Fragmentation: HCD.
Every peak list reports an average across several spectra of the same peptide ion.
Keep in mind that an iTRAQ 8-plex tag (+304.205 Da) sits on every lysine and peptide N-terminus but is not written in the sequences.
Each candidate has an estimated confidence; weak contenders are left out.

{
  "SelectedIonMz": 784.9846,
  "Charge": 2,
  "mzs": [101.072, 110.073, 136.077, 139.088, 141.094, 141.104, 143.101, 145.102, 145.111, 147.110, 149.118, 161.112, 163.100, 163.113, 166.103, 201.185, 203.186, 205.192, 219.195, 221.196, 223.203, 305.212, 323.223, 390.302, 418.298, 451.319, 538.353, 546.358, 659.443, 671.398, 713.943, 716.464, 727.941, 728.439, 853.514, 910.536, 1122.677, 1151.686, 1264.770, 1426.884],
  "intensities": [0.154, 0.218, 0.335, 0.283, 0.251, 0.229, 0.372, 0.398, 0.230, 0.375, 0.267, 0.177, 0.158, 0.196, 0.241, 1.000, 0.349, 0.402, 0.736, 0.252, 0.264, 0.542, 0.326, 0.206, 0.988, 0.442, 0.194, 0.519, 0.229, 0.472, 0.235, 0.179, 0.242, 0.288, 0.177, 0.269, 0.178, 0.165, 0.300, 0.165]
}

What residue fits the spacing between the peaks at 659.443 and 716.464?
Gap: 57.021 | Match: glycine (G) | Residue mass: 57.021

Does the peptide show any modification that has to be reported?
The answer is no.

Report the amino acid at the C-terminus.
Lysine, symbol K.

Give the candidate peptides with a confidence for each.
IQLGPFASK
Conf.: firm

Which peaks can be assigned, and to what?
101.072	imm(Q)
305.212	whole tag
390.302	a1
418.298	b1
451.319	y1
538.353	y2
546.358	b2
659.443	b3
716.464	b4
853.514	y5
910.536	y6
1151.686	y8

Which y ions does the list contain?
y1, y2, y5, y6 and y8.

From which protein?
Endolytic peptidoglycan transglycosylase RlpA (rlpA, P10100), residues 330 to 338.

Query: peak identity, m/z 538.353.
m/z 538.353 is y2: the last 2 residues (SK), charge 1+.